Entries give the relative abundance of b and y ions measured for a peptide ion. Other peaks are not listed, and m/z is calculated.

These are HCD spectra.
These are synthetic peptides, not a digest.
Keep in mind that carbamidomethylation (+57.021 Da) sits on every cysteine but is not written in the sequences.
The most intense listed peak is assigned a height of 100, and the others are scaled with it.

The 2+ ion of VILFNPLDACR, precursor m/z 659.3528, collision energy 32
-----
731.35|100 (y6)
213.16|68 (b2)
845.39|52 (y7)
992.46|52 (y8)
1105.55|43 (y9)
406.19|31 (y3)
326.24|23 (b3)
366.18|12 (y6^2)
521.21|11 (y4)
634.30|6 (y5)
175.12|5 (y1)
423.20|4 (y7^2)
335.15|3 (y2)
473.31|2 (b4)
1218.63|2 (y10)
587.36|1 (b5)
-----

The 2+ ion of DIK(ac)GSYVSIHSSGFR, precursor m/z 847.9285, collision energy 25
-----
733.87|100 (y13^2)
890.45|60 (y8)
1296.63|59 (y12)
690.33|36 (y6)
399.22|35 (b3)
1152.58|21 (y10)
989.52|20 (y9)
553.27|19 (y5)
805.41|18 (b7)
648.82|15 (y12^2)
1239.61|9 (y11)
790.41|8 (y14^2)
1142.58|8 (b10)
466.24|7 (y4)
543.28|7 (b5)
803.42|7 (y7)
-----

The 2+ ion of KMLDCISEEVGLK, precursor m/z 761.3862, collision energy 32
-----
1262.63|100 (y11)
1149.55|60 (y10)
317.22|51 (y3)
416.29|47 (y4)
1034.52|47 (y9)
1393.67|37 (y12)
147.11|35 (y1)
874.49|34 (y8)
488.25|31 (b4)
260.14|20 (b2)
1205.55|19 (b10)
260.20|18 (y2)
373.23|10 (b3)
648.28|9 (b5)
545.33|8 (y5)
977.44|8 (b8)
1375.66|7 (b12)
-----

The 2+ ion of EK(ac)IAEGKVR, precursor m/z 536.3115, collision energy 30
-----
659.38|100 (y6)
772.47|87 (y7)
300.16|46 (b2)
459.30|37 (y4)
588.35|31 (y5)
471.79|16 (y8^2)
386.74|12 (y7^2)
175.12|10 (y1)
413.24|10 (b3)
274.19|6 (y2)
330.20|5 (y6^2)
402.28|1 (y3)
484.28|1 (b4)
-----

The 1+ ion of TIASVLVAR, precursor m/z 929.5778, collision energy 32
-----
175.12|100 (y1)
472.28|43 (b5)
585.36|36 (b6)
373.21|32 (b4)
215.14|27 (b2)
286.18|23 (b3)
246.16|20 (y2)
557.38|19 (y5)
345.22|15 (y3)
458.31|14 (y4)
684.43|12 (b7)
644.41|8 (y6)
828.53|7 (y8)
715.45|6 (y7)
-----

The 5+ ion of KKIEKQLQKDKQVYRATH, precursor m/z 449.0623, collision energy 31
-----
484.26|100 (y4)
129.10|90 (b2^2)
647.33|48 (y5)
499.30|16 (b12^3)
746.39|16 (y6)
623.34|12 (y10^2)
324.17|11 (y5^2)
496.28|10 (y12^3)
620.37|9 (b10^2)
532.33|7 (b13^3)
314.21|6 (b5^2)
559.29|6 (y9^2)
242.63|5 (y4^2)
257.20|5 (b2)
373.70|5 (y6^2)
501.78|5 (y8^2)
538.96|5 (y13^3)
581.66|5 (y14^3)
586.68|5 (b14^3)
662.37|5 (y16^3)
874.45|5 (y7)
370.28|4 (b3)
456.62|4 (b11^3)
624.67|4 (y15^3)
687.37|4 (y11^2)
334.85|3 (y8^3)
378.24|3 (b6^2)
434.78|3 (b7^2)
437.73|3 (y7^2)
743.91|3 (y12^2)
129.07|2 (y2^2)
156.08|2 (y1)
373.20|2 (y9^3)
413.92|2 (b10^3)
415.89|2 (y10^3)
-----